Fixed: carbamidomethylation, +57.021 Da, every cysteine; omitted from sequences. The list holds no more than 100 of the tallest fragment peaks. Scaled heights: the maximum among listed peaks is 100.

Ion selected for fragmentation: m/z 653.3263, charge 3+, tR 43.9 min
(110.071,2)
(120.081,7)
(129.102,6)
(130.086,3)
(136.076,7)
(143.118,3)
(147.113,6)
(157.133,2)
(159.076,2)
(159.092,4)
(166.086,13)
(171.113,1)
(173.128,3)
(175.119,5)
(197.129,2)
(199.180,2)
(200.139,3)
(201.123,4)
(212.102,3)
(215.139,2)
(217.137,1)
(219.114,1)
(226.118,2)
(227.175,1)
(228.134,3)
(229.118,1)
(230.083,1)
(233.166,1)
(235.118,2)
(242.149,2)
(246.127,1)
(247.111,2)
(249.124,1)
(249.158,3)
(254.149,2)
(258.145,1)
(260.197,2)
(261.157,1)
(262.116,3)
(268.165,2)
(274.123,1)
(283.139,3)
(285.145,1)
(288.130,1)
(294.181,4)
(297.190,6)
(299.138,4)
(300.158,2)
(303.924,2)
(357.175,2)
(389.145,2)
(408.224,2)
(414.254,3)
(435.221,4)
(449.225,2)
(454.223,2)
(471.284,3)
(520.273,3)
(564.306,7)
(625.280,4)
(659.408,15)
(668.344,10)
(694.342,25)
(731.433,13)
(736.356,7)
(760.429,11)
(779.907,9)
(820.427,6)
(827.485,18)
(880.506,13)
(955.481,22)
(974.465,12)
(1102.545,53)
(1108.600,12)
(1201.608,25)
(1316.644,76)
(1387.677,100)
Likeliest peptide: VM(+15.99)GPGIADVFMRPYNFK (prob. 99%)
Formula: C90H136N22O23S2
Explained intensity: 61%
Bonds covered: 10 of 16
What each peak is: y1 at 147.113, y2 at 294.181, y3 at 408.224, y5 at 668.344, y7 at 955.481, y8 at 1102.545, y9 at 1201.608, y10 at 1316.644, b2 at 247.111, b13 at 1387.677, b13^2 at 694.342, y1-H2O at 129.102, y1-NH3 at 130.086, a2 at 219.114, int. GI-CO at 143.118, int. GI at 171.113, int. GPG at 212.102, int. GIA at 242.149, int. NF at 262.116, int. PGI at 268.165, int. GIAD at 357.175, F immonium at 120.081, Y immonium at 136.076

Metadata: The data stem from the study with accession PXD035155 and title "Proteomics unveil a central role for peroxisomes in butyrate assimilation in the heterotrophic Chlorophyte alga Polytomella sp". The analysed material came from Polytomella sp. SAG 198.80. Total cell proteins stacked in 12% SDS-PAGE, in-gel trypsin digestion; nanoLC-MS/MS on Ultimate 3000 RSLCnano with C18 column (80 min gradient) and Q Exactive HF; label-free MS1 quantification. Conditions of this sample: strain: SAG 198.80; material: cells; medium: HBP medium with butyrate (1 gC/L); time: exponential growth phase. The protease used was trypsin. The experiment used Q Exactive HF as its mass spectrometer.